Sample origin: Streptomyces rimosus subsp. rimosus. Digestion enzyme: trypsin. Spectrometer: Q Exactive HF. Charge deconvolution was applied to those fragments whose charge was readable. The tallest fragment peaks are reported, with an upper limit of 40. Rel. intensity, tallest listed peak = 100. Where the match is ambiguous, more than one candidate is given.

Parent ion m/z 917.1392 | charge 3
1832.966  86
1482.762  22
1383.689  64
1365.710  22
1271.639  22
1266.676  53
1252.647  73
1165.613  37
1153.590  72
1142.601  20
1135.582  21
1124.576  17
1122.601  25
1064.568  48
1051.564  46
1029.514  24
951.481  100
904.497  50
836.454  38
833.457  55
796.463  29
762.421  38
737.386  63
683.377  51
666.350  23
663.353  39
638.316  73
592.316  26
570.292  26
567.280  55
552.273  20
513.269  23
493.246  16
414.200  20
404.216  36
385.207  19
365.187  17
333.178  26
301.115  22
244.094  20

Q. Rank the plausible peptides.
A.
1) SGLSVEDLDLIEINEAFAAVAVQSMK: confident, 99%

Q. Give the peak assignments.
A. 365.19 = y3+; 493.25 = y4+; 592.32 = y5+; 663.35 = y6+; 762.42 = y7+; 833.46 = y8+; 904.50 = y9+; 1029.51 = b10+; 1051.56 = y10+; 1122.60 = y11+; 1142.60 = b11+; 1153.59 = y21++; 1271.64 = b12+

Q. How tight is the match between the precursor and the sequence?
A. The expected m/z is 917.1370, making the error +2.4 ppm.

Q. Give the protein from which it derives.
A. Probable acetyl-CoA acetyltransferase (SRIMR7_12435, A0ABY3Z019), residues 311 to 336.

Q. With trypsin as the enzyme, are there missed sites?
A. There are none.